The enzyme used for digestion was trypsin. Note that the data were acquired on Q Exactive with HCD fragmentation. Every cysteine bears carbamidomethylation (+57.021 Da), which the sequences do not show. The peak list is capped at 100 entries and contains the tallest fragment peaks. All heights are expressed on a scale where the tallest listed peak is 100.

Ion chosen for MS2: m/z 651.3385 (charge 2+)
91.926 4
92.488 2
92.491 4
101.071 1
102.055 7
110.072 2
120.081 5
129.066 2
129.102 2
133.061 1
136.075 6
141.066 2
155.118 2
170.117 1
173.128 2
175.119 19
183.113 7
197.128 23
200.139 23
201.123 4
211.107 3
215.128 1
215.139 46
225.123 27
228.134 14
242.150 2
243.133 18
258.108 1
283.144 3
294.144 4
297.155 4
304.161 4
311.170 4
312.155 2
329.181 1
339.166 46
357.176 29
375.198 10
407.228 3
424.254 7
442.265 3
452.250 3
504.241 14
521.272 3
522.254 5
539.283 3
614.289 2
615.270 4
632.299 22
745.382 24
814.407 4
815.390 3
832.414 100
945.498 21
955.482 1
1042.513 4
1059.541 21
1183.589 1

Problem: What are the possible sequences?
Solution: ELNISLQEAER (99%)

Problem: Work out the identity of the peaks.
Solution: 832.414 is y7, 215.139 is a2, 339.166 is b3-H2O, 357.176 is b3, 225.123 is b2-H2O, 745.382 is y6, 200.139 is int. LN-CO, 632.299 is y5, 1059.541 is y9, 945.498 is y8, 175.119 is y1, 243.133 is b2, 504.241 is y4, 228.134 is int. LN, 375.198 is y3, 102.055 is a1, 183.113 is int. IS-H2O, 1042.513 is y9-NH3, 201.123 is int. IS, 814.407 is y7-H2O, 615.270 is y5-NH3, 304.161 is y2, 815.390 is y7-NH3, 539.283 is b5-H2O, 452.250 is b4-H2O, 521.272 is y9-H2O 2+, 442.265 is int. ISLQ, 173.128 is int. IS-CO, 242.150 is int. LQ, 614.289 is y5-H2O, 258.108 is int. QE, 101.071 is imm(Q), 329.181 is a3

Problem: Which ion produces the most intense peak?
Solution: m/z 832.414: y7, the last 7 residues (SLQEAER), charge 1+.